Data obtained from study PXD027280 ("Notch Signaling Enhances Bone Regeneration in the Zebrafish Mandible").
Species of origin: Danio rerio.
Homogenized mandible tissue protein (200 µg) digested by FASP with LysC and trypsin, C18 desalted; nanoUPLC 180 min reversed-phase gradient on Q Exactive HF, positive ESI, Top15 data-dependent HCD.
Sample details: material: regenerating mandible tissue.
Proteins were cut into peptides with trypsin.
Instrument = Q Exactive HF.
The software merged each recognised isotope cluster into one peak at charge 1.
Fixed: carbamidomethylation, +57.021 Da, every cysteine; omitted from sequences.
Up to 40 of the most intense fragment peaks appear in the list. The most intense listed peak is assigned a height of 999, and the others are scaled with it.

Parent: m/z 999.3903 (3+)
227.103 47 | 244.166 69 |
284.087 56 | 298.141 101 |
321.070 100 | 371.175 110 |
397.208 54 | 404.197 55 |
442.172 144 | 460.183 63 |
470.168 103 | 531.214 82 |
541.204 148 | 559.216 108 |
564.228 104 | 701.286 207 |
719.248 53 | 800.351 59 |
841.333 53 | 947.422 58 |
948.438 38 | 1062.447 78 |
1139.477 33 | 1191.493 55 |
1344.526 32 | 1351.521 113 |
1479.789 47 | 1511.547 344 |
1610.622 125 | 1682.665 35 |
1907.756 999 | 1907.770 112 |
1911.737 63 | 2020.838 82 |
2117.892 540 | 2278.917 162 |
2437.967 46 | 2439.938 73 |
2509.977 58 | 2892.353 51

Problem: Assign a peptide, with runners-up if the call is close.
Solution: EGDWACCPLPEAVCCEDFVHCCPK
Conf.: 99%
Close rivals: n/a

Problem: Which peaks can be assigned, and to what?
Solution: y2 (244.166); y3 (404.197); y4 (564.228); y5 (701.286); y6 (800.351); y7 (947.422); y8 (1062.447); y9 (1191.493); y10 (1351.521); y11 (1511.547); y12 (1610.622); y13++ (841.333); y15 (1907.756); y16 (2020.838); y17 (2117.892); y19 (2437.967); b5 (559.216); b6 (719.248); b3-H2O (284.087); b4-H2O (470.168); b5-H2O (541.204); int PE (227.103); int PEA (298.141); int CC (321.070); int CPL (371.175); int PEAV (397.208); int EAVC (460.183)

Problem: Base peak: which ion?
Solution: Ion: y15. m/z: 1907.756. Corresponds to the last 15 residues (PEAVCCEDFVHCCPK), charge 1+.

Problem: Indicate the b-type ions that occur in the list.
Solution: b5 and b6.

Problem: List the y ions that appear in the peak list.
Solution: y2, y3, y4, y5, y6, y7, y8, y9, y10, y11, y12, y13, y15, y16, y17 and y19.

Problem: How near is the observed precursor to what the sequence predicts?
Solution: Calc. m/z 999.3915, error -1.2 ppm.